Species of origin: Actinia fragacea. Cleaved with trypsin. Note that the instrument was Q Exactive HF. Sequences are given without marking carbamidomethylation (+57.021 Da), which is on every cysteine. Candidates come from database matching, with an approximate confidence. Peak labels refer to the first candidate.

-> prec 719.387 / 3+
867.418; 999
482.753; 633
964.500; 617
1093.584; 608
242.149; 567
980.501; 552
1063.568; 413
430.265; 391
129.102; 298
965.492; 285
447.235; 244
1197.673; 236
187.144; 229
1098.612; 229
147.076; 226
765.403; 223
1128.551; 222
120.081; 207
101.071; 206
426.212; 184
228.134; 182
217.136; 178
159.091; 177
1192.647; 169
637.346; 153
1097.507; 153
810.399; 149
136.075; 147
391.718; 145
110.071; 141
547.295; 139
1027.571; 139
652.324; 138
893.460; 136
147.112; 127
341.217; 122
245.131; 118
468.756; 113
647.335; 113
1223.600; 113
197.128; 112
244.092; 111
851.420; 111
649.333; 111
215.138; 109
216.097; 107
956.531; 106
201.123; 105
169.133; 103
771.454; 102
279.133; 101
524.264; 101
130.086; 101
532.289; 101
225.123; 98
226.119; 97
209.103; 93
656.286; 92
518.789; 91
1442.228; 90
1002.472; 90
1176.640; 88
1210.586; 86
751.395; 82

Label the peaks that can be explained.
147.112 y1 +K, 647.335 y5, 810.399 y6 +Y, 867.418 y7 +G, 980.501 y8 +L, 1093.584 y9 +L, 547.295 y9(2+), 1192.647 y10 +V, 245.131 b2 +IM, 524.264 b5 +AHA, 637.346 b6 +I, 765.403 b7 +Q, 893.460 b8 +Q, 447.235 b8(2+), 964.500 b9 +A, 482.753 b9(2+), 1063.568 b10 +V, 532.289 b10(2+), 129.102 y1-18, 130.086 y1-17, 751.395 y13-18(2+), 217.136 a2, 209.103 internal AH, 216.097 internal NE-28, 242.149 internal IQ, 244.092 internal NE, 101.071 imm(Q), 110.071 imm(H), 136.075 imm(Y)

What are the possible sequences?
#1 IMAHAIQQAVLLGYNEEKK: 99%